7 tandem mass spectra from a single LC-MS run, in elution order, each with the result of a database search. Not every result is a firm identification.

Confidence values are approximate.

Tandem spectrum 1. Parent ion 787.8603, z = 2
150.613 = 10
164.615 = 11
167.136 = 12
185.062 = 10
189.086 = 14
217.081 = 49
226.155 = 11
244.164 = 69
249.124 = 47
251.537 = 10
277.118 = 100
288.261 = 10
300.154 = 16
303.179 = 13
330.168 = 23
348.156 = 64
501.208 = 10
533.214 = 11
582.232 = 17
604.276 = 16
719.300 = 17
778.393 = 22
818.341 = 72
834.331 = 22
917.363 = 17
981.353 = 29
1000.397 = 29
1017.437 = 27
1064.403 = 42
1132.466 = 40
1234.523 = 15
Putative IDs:
  SEILDAQPEEC(+57.02)QR: secure
Modified residues: carbamidomethylation on C11; Chemical formula: C63H103N19O26S; Matched intensity: 30%; Bonds covered: 6 of 12; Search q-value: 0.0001; Protein: Thiamine-monophosphate kinase (thiL, Q1LIV7); Observed mass: 1573.706 Da; Residues the ladder does not order: S1-E2, A6-Q7, P8-C11, Q12-R13
Ions assigned:
150.613 = 10 (?)
164.615 = 11 (?)
167.136 = 12 (?)
185.062 = 10 (?)
189.086 = 14 (a2)
217.081 = 49 (b2)
226.155 = 11 (?)
244.164 = 69 (?)
249.124 = 47 (?)
251.537 = 10 (?)
277.118 = 100 (?)
288.261 = 10 (?)
300.154 = 16 (int(LDA))
303.179 = 13 (y2)
330.168 = 23 (b3)
348.156 = 64 (?)
501.208 = 10 (?)
533.214 = 11 (?)
582.232 = 17 (?)
604.276 = 16 (?)
719.300 = 17 (?)
778.393 = 22 (?)
818.341 = 72 (y6)
834.331 = 22 (?)
917.363 = 17 (?)
981.353 = 29 (?)
1000.397 = 29 (?)
1017.437 = 27 (y8)
1064.403 = 42 (?)
1132.466 = 40 (y9)
1234.523 = 15 (?)
Looks chimeric with: FEAVM(+15.99)M(+15.99)DDAC(+57.02)EPK/2 at m/z 787.81, with y2 at 244.164, b2 at 277.118, b3 at 348.156, y5 at 604.276, y6 at 719.300, y7 at 834.331

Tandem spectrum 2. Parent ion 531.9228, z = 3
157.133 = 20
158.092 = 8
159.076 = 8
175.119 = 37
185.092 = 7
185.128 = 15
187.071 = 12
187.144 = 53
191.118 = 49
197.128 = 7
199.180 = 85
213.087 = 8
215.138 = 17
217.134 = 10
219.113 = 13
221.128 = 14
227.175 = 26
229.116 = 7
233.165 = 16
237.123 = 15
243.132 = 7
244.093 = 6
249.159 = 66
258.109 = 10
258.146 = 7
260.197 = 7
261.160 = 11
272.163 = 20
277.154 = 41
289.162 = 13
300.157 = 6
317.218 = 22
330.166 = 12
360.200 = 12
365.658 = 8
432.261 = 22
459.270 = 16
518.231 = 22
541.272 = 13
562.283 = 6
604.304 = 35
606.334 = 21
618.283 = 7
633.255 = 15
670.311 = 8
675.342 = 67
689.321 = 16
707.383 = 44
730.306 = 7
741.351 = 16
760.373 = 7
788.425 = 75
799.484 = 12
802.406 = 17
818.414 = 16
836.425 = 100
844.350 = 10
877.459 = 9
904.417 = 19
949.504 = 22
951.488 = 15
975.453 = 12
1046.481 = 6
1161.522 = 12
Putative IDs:
  AFTLDAAYAEHQEK: probable
Modified residues: none; Chemical formula: C71H104N18O24; Matched intensity: 12%; Bonds covered: 8 of 13; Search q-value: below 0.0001; Protein: Metal-dependent amidohydrolase with the TIM-barrel fold (Rmet_4653, Q1LEB1); Observed mass: 1592.747 Da; Residues the ladder does not order: A1-F2, T3-L4, H11-K14
Ions assigned:
157.133 = 20 (?)
158.092 = 8 (?)
159.076 = 8 (?)
175.119 = 37 (?)
185.092 = 7 (?)
185.128 = 15 (?)
187.071 = 12 (?)
187.144 = 53 (?)
191.118 = 49 (a2)
197.128 = 7 (?)
199.180 = 85 (?)
213.087 = 8 (?)
215.138 = 17 (?)
217.134 = 10 (?)
219.113 = 13 (b2)
221.128 = 14 (?)
227.175 = 26 (?)
229.116 = 7 (?)
233.165 = 16 (?)
237.123 = 15 (?)
243.132 = 7 (?)
244.093 = 6 (?)
249.159 = 66 (?)
258.109 = 10 (?)
258.146 = 7 (y2-H2O)
260.197 = 7 (?)
261.160 = 11 (?)
272.163 = 20 (?)
277.154 = 41 (?)
289.162 = 13 (?)
300.157 = 6 (?)
317.218 = 22 (?)
330.166 = 12 (?)
360.200 = 12 (?)
365.658 = 8 (?)
432.261 = 22 (?)
459.270 = 16 (?)
518.231 = 22 (?)
541.272 = 13 (y4)
562.283 = 6 (?)
604.304 = 35 (?)
606.334 = 21 (?)
618.283 = 7 (?)
633.255 = 15 (?)
670.311 = 8 (y5)
675.342 = 67 (?)
689.321 = 16 (?)
707.383 = 44 (?)
730.306 = 7 (?)
741.351 = 16 (y6)
760.373 = 7 (?)
788.425 = 75 (?)
799.484 = 12 (?)
802.406 = 17 (?)
818.414 = 16 (?)
836.425 = 100 (?)
844.350 = 10 (?)
877.459 = 9 (?)
904.417 = 19 (y7)
949.504 = 22 (?)
951.488 = 15 (?)
975.453 = 12 (y8)
1046.481 = 6 (y9)
1161.522 = 12 (y10)
Looks chimeric with: IIETFVANR/2 at m/z 531.80, with y1 at 175.119, b2 at 227.175, y2 at 289.162, y3 at 360.200, y4 at 459.270, y5 at 606.334, y6 at 707.383, y7 at 836.425, y8 at 949.504

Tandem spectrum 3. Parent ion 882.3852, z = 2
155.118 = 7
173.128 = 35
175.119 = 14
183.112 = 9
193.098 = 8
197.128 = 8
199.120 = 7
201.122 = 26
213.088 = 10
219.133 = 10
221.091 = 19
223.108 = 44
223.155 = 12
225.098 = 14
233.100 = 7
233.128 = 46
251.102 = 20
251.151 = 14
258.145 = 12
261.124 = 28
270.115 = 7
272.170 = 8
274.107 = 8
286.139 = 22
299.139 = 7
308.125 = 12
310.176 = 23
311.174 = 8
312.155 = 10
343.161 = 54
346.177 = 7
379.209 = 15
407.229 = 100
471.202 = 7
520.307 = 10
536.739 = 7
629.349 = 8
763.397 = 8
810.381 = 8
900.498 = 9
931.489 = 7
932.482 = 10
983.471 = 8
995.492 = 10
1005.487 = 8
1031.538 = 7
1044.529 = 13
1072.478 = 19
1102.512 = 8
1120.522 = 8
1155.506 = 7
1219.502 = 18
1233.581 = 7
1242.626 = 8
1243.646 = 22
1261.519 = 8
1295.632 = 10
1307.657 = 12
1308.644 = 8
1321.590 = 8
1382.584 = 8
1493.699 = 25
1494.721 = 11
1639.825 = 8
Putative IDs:
  MTTHPIEFDM(+15.99)YYSL: probable
Modified residues: oxidation on M10; Chemical formula: C80H114N16O25S2; Matched intensity: 12%; Bonds covered: 7 of 13; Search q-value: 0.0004; Protein: Glutamine synthetase (glnA, Q1LLN5); Observed mass: 1762.756 Da; Residues the ladder does not order: M1-T2, T3-H4, P5-E7, F8-D9, S13-L14
Ions assigned:
155.118 = 7 (?)
173.128 = 35 (?)
175.119 = 14 (?)
183.112 = 9 (?)
193.098 = 8 (?)
197.128 = 8 (?)
199.120 = 7 (?)
201.122 = 26 (y2-H2O)
213.088 = 10 (?)
219.133 = 10 (y2)
221.091 = 19 (?)
223.108 = 44 (?)
223.155 = 12 (?)
225.098 = 14 (?)
233.100 = 7 (b2)
233.128 = 46 (?)
251.102 = 20 (?)
251.151 = 14 (?)
258.145 = 12 (?)
261.124 = 28 (?)
270.115 = 7 (?)
272.170 = 8 (?)
274.107 = 8 (?)
286.139 = 22 (?)
299.139 = 7 (?)
308.125 = 12 (?)
310.176 = 23 (?)
311.174 = 8 (?)
312.155 = 10 (?)
343.161 = 54 (?)
346.177 = 7 (?)
379.209 = 15 (?)
407.229 = 100 (?)
471.202 = 7 (b4)
520.307 = 10 (?)
536.739 = 7 (b9++)
629.349 = 8 (?)
763.397 = 8 (?)
810.381 = 8 (b7)
900.498 = 9 (?)
931.489 = 7 (?)
932.482 = 10 (?)
983.471 = 8 (?)
995.492 = 10 (?)
1005.487 = 8 (?)
1031.538 = 7 (?)
1044.529 = 13 (?)
1072.478 = 19 (b9)
1102.512 = 8 (?)
1120.522 = 8 (?)
1155.506 = 7 (b10-CH4SO)
1219.502 = 18 (b10)
1233.581 = 7 (?)
1242.626 = 8 (?)
1243.646 = 22 (?)
1261.519 = 8 (?)
1295.632 = 10 (?)
1307.657 = 12 (?)
1308.644 = 8 (?)
1321.590 = 8 (?)
1382.584 = 8 (b11)
1493.699 = 25 (?)
1494.721 = 11 (?)
1639.825 = 8 (?)

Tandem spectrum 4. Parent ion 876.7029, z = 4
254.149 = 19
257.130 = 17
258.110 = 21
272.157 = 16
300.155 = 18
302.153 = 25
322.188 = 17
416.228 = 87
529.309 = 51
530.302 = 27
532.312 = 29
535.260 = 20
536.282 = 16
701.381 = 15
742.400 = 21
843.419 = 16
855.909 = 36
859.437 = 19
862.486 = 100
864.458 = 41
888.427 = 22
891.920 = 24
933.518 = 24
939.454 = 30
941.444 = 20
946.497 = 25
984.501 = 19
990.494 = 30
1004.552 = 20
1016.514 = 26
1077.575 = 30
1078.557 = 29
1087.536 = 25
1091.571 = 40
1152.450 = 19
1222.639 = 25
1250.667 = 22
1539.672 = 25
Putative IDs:
  AVMLAANAIVAGEAEIVVAGGMENMSAAPHVLPGSR: probable
Modified residues: none; Chemical formula: C150H251N43O47S3; Matched intensity: 41%; Bonds covered: 10 of 35; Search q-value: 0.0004; Protein: Acetyl-CoA acetyltransferase (Acetoacetyl-CoA thiolase) (phaA, Q1LNN6); Observed mass: 3502.782 Da; Residues the ladder does not order: A1-M3, L4-A8, I9-I16, V17-A19, G20-N24, M25-S26, P29-V31, P33-R36
Ions assigned:
254.149 = 19 (?)
257.130 = 17 (?)
258.110 = 21 (int(AGE))
272.157 = 16 (?)
300.155 = 18 (?)
302.153 = 25 (b3)
322.188 = 17 (?)
416.228 = 87 (y4)
529.309 = 51 (y5)
530.302 = 27 (?)
532.312 = 29 (?)
535.260 = 20 (?)
536.282 = 16 (?)
701.381 = 15 (?)
742.400 = 21 (b8)
843.419 = 16 (?)
855.909 = 36 (y17++)
859.437 = 19 (?)
862.486 = 100 (y8)
864.458 = 41 (?)
888.427 = 22 (?)
891.920 = 24 (?)
933.518 = 24 (y9)
939.454 = 30 (?)
941.444 = 20 (?)
946.497 = 25 (?)
984.501 = 19 (?)
990.494 = 30 (y20++)
1004.552 = 20 (y10)
1016.514 = 26 (?)
1077.575 = 30 (?)
1078.557 = 29 (?)
1087.536 = 25 (?)
1091.571 = 40 (?)
1152.450 = 19 (?)
1222.639 = 25 (y12)
1250.667 = 22 (?)
1539.672 = 25 (?)

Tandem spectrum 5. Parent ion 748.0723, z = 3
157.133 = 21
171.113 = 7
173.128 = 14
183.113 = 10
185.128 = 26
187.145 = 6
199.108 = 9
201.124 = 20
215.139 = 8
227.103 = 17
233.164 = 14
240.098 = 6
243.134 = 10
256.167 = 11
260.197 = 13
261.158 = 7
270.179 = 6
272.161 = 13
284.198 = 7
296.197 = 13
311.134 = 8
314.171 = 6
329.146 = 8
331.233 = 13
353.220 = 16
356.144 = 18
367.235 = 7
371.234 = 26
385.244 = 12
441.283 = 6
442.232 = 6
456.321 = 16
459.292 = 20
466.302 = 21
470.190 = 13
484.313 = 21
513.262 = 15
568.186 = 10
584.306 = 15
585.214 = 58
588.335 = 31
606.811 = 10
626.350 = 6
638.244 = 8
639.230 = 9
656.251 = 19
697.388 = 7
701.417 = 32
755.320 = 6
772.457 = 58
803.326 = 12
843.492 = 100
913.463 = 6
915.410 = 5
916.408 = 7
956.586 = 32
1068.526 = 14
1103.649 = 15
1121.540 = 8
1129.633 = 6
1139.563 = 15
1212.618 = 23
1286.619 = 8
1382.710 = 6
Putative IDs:
  VTIGLPEENDAFIAALEQALK: secure
Modified residues: none; Chemical formula: C101H164N24O33; Matched intensity: 83%; Bonds covered: 13 of 20; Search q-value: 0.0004; Protein: Histidinol-phosphate aminotransferase (hisC, Q1LQH3); Observed mass: 2241.195 Da; Residues the ladder does not order: V1-T2, I3-G4, P6-D10, L20-K21
Ions assigned:
157.133 = 21 (int(IA-CO))
171.113 = 7 (int(IG))
173.128 = 14 (a2)
183.113 = 10 (b2-H2O)
185.128 = 26 (int(IA))
187.145 = 6 (int(TI-CO))
199.108 = 9 (int(PE-CO))
201.124 = 20 (b2)
215.139 = 8 (int(TI))
227.103 = 17 (int(PE))
233.164 = 14 (int(FI-CO))
240.098 = 6 (?)
243.134 = 10 (int(LE))
256.167 = 11 (int(IAA))
260.197 = 13 (y2)
261.158 = 7 (int(FI))
270.179 = 6 (?)
272.161 = 13 (int(TIG))
284.198 = 7 (int(IGL))
296.197 = 13 (b3-H2O)
311.134 = 8 (int(EQA-H2O))
314.171 = 6 (int(ALE))
329.146 = 8 (int(EQA))
331.233 = 13 (y3)
353.220 = 16 (b4-H2O)
356.144 = 18 (int(PEE))
367.235 = 7 (?)
371.234 = 26 (b4)
385.244 = 12 (int(TIGL))
441.283 = 6 (y4-H2O)
442.232 = 6 (int(ALEQ))
456.321 = 16 (a5)
459.292 = 20 (y4)
466.302 = 21 (b5-H2O)
470.190 = 13 (int(PEEN))
484.313 = 21 (b5)
513.262 = 15 (?)
568.186 = 10 (?)
584.306 = 15 (?)
585.214 = 58 (int(PEEND))
588.335 = 31 (y5)
606.811 = 10 (?)
626.350 = 6 (?)
638.244 = 8 (?)
639.230 = 9 (?)
656.251 = 19 (int(PEENDA))
697.388 = 7 (?)
701.417 = 32 (y6)
755.320 = 6 (?)
772.457 = 58 (y7)
803.326 = 12 (?)
843.492 = 100 (y8)
913.463 = 6 (?)
915.410 = 5 (?)
916.408 = 7 (?)
956.586 = 32 (y9)
1068.526 = 14 (b10)
1103.649 = 15 (y10)
1121.540 = 8 (b11-H2O)
1129.633 = 6 (?)
1139.563 = 15 (b11)
1212.618 = 23 (?)
1286.619 = 8 (b12)
1382.710 = 6 (?)

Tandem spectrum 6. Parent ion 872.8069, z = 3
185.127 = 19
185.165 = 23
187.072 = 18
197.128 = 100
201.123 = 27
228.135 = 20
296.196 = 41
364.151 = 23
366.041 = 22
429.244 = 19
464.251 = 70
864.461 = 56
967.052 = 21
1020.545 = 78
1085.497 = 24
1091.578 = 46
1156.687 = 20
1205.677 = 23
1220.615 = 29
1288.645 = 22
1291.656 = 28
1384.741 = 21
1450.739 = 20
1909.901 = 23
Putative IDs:
  STSLLGNVLAAQVAAEAGVTEAIQFR: uncertain
Observed mass: 2615.399 Da
Ions assigned:
185.127 = 19 (?)
185.165 = 23 (?)
187.072 = 18 (?)
197.128 = 100 (?)
201.123 = 27 (?)
228.135 = 20 (int(AGV))
296.196 = 41 (?)
364.151 = 23 (?)
366.041 = 22 (?)
429.244 = 19 (?)
464.251 = 70 (?)
864.461 = 56 (y7)
967.052 = 21 (?)
1020.545 = 78 (y9)
1085.497 = 24 (?)
1091.578 = 46 (y10)
1156.687 = 20 (?)
1205.677 = 23 (?)
1220.615 = 29 (y11)
1288.645 = 22 (?)
1291.656 = 28 (y12)
1384.741 = 21 (?)
1450.739 = 20 (?)
1909.901 = 23 (?)

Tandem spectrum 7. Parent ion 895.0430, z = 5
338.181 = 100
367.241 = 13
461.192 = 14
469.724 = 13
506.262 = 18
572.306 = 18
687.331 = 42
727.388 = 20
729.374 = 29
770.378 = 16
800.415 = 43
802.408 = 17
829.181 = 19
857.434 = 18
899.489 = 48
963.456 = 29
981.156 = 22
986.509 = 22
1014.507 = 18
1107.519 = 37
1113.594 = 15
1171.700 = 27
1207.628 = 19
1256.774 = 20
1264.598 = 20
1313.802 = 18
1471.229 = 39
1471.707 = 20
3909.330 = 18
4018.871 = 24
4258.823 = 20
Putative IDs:
  KADGSLDLVSTSNAATPLTTDAKPLLTC(+57.02)DVWEHAYYIDYR: probable
Modified residues: carbamidomethylation on C28; Chemical formula: C198H304N50O66S; Matched intensity: 47%; Bonds covered: 10 of 39; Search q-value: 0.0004; Protein: Superoxide dismutase (sodB, Q1LR01); Observed mass: 4470.179 Da; Residues the ladder does not order: K1-L6, T11-A15, T16-T20, D21-K23, P24-H33, A34-D38, Y39-R40
Ions assigned:
338.181 = 100 (y2)
367.241 = 13 (?)
461.192 = 14 (?)
469.724 = 13 (?)
506.262 = 18 (?)
572.306 = 18 (b6)
687.331 = 42 (b7)
727.388 = 20 (?)
729.374 = 29 (?)
770.378 = 16 (?)
800.415 = 43 (b8)
802.408 = 17 (?)
829.181 = 19 (?)
857.434 = 18 (?)
899.489 = 48 (b9)
963.456 = 29 (y7)
981.156 = 22 (?)
986.509 = 22 (b10)
1014.507 = 18 (y25+++)
1107.519 = 37 (y17++)
1113.594 = 15 (?)
1171.700 = 27 (?)
1207.628 = 19 (?)
1256.774 = 20 (?)
1264.598 = 20 (y20++)
1313.802 = 18 (?)
1471.229 = 39 (?)
1471.707 = 20 (?)
3909.330 = 18 (?)
4018.871 = 24 (?)
4258.823 = 20 (?)

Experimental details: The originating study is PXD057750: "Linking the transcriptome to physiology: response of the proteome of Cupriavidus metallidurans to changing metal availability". Sample origin: Cupriavidus metallidurans CH34. Experimental condition: medium: Tris-buffered mineral salt medium with sodium gluconate. Cleaved with trypsin. Peptides were fragmented with HCD and the spectra were recorded on Orbitrap Exploris 480.